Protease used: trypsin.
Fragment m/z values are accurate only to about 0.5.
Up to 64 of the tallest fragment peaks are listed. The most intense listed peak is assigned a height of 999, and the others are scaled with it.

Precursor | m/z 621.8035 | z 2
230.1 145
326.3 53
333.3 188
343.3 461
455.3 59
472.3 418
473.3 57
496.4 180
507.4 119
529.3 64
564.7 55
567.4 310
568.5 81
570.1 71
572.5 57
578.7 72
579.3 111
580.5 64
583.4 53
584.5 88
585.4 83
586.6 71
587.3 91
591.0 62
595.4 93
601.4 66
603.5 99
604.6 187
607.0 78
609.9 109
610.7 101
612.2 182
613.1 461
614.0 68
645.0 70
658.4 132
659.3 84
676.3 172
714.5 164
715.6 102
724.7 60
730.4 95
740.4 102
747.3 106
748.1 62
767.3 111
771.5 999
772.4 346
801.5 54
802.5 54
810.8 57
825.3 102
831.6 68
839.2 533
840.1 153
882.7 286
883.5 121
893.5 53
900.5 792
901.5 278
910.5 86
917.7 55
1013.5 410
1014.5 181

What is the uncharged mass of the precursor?
Subtract 1.00728 from the m/z and multiply the result by 2: 1241.592 Da.

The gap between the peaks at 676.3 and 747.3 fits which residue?
The interval measures 71.0 and matches alanine (A), residue mass 71.0.

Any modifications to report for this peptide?
No, nothing to report.

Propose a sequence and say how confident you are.
NDLEGFAYSVK
Probability: 99%

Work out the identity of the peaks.
771.5 = y7, 900.5 = y8, 343.3 = b3, 613.1 = precursor-H2O²⁺, 472.3 = b4, 1013.5 = y9, 772.4 = y7+i, 567.4 = y5, 901.5 = y8+i, 333.3 = y3, 1014.5 = y9+i, 496.4 = y4, 676.3 = b6, 714.5 = y6, 230.1 = b2, 658.4 = b6-H2O, 507.4 = y9²⁺, 747.3 = b7, 730.4 = b7-NH3, 910.5 = b8, 568.5 = y5+i, 529.3 = b5, 455.3 = b4-NH3, 473.3 = b4+i, 893.5 = b8-NH3, 326.3 = b3-NH3

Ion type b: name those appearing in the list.
b2, b3, b4, b5, b6, b7 and b8.

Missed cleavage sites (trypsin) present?
Missed sites: 0.

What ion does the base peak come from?
Ion y7 is the peak at m/z 771.5: the last 7 residues (GFAYSVK), charge 1+.